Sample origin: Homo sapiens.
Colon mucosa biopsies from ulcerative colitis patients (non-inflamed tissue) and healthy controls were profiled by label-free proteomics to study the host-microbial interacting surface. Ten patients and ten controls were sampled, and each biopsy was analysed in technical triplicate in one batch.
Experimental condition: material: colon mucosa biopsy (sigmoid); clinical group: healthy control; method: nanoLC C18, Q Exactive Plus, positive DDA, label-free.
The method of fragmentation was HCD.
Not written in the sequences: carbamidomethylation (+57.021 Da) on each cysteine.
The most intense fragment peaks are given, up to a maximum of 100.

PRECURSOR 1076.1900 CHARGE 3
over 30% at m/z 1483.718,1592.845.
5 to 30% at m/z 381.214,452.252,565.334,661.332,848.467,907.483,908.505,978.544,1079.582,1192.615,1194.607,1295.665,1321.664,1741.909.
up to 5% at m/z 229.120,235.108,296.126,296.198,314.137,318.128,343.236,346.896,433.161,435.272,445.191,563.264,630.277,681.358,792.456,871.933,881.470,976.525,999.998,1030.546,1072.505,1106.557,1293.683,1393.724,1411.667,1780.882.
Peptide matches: {"[+42.0106]-VTFQAFIDFMSRETTDTDTADQVIASFK": "90%"}
Modifications: acetylation on the N-terminus
Elemental formula: C143H216N34O49S
Monoisotopic mass: 3225.5176 Da
Mass error: +9.5 ppm
From protein: Alpha-actinin-4 (ACTN4, O43707)
Organism: Homo sapiens
Neutral mass: 3225.548 Da
What each peak is: 381.21 y3; 452.25 y4; 565.33 y5; 792.46 y7; 907.48 y8; 978.54 y9; 1079.58 y10; 1194.61 y11; 1295.67 y12; 1483.72 y26-18^2; 229.12 int(ID); 235.11 int(SF); 433.16 int(TDTD)